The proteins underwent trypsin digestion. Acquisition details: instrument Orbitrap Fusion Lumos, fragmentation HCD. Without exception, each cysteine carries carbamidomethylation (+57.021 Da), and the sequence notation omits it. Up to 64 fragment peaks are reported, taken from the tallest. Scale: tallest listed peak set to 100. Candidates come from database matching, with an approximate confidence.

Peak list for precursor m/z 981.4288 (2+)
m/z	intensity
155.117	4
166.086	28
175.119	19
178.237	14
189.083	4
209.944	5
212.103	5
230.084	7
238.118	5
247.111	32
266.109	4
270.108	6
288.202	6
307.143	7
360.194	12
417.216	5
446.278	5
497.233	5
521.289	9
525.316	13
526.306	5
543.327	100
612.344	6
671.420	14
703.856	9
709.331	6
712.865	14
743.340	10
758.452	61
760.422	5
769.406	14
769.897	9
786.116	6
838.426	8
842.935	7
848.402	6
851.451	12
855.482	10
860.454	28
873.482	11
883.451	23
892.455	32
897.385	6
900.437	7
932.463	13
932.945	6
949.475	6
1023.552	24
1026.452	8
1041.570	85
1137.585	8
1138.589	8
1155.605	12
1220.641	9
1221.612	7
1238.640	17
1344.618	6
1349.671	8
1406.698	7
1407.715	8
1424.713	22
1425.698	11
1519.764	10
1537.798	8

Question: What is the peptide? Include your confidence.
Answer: VM(+15.99)LGET(+79.97)NPADS(+79.97)KPGTIR
How sure: high

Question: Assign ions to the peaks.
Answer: 175.119 = y1; 247.111 = b2; 288.202 = y2; 360.194 = b3; 417.216 = b4; 446.278 = y4; 525.316 = y5-H2O; 526.306 = y5-NH3; 543.327 = y5; 671.420 = y6; 743.340 = b7-H3PO4; 838.426 = y7; 855.482 = y8-H3PO4; 1023.552 = y10-H3PO4; 1026.452 = b10-H3PO4; 1137.585 = y11-H3PO4; 1138.589 = y11-H3PO4 iso1